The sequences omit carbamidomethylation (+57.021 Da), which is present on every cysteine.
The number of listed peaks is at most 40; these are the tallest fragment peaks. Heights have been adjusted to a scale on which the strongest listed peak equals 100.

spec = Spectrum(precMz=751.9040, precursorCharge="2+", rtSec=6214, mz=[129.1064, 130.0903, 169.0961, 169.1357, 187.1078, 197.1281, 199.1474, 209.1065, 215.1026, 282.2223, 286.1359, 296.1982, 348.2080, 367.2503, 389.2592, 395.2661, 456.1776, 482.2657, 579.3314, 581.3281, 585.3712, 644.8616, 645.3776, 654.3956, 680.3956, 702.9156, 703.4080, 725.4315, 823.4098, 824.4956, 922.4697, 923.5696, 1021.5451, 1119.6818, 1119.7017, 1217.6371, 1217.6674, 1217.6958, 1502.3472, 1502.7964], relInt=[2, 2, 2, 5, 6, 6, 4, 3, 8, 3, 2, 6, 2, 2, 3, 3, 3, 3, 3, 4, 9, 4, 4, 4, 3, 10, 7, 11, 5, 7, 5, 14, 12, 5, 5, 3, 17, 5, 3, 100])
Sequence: DVAPVVVAS[Phospho]PVNKK
How sure: 0.99
Modifications: phosphorylation on S9
Elemental formula: C64H112N17O22P
Monoisotopic mass: 1501.7905 Da
Share of listed intensity explained: 81%
Residues whose order the peaks leave open: D1-V2, P4-V5, A8-S9, P10-K14
Peaks accounted for: 585.3712 (y5), 823.4098 (y7), 922.4697 (y8), 1021.5451 (y9), 1217.6674 (y11), 644.8616 (y12 2+), 215.1026 (b2), 286.1359 (b3), 482.2657 (b5), 581.3281 (b6), 680.3956 (b7), 654.3956 (y6-H3PO4), 725.4315 (y7-H3PO4), 824.4956 (y8-H3PO4), 923.5696 (y9-H3PO4), 1119.6818 (y11-H3PO4), 187.1078 (a2), 702.9156 (precursor-H3PO4 2+), 1502.7964 (precursor), 169.0961 (int(AP)), 197.1281 (int(PV)), 296.1982 (int(PVV)), 395.2661 (int(PVVV))

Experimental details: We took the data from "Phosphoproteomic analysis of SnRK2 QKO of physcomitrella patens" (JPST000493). Experimental condition: organism: Physcomitrella patens. Digestion was done with trypsin. MS instrument: TripleTOF 5600.